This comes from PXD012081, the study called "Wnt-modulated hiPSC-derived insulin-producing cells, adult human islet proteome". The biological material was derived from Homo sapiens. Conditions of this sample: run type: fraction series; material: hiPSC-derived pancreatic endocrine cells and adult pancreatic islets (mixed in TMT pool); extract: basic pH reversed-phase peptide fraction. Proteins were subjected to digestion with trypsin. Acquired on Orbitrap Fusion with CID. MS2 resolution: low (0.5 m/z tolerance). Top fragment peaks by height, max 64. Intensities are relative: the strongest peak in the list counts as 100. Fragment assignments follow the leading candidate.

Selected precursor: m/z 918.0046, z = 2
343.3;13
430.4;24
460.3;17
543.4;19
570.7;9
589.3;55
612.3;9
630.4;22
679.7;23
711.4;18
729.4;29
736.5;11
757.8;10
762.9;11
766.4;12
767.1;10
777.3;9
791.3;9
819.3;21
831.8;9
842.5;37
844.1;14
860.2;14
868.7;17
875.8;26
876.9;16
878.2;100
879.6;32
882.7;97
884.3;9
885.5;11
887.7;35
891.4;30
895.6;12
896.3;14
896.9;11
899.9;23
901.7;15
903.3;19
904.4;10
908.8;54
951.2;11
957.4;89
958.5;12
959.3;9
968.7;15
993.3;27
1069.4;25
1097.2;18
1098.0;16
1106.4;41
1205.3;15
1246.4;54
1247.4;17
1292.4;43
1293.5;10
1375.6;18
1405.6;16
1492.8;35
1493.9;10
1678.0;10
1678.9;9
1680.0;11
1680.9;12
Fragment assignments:
m/z 460.3: y4+
m/z 589.3: y5+
m/z 791.3: y7+
m/z 878.2: y8+
m/z 993.3: y9+
m/z 1106.4: y10+
m/z 1205.3: y11+
m/z 1292.4: y12+
m/z 1405.6: y13+
m/z 1492.8: y14+
m/z 343.3: b1+
m/z 430.4: b2+
m/z 543.4: b3+
m/z 630.4: b4+
m/z 729.4: b5+
m/z 842.5: b6+
m/z 957.4: b7+
m/z 1246.4: b10+
m/z 1375.6: b11+
m/z 860.2: y8-H2O+
m/z 612.3: b4-H2O+
m/z 711.4: b5-H2O+
m/z 908.8: prec-H2O++
m/z 958.5: b7+ iso1
m/z 1247.4: b10+ iso1
m/z 1293.5: y12+ iso1
m/z 1493.9: y14+ iso1
Rank 1: [TMT6plex]-LSISVIDSSDEATIR
Reliability: very strong
Close rivals: n/a
Chemical formula: C75[13C]4H136N19[15N]O29
Protein match: Sacsin (SACS, Q9NZJ4)
Residues: 962-976
Protein's organism: Homo sapiens
Observed mass: 1833.995 Da
Residues whose order the peaks leave open: S9-D10, A12-R15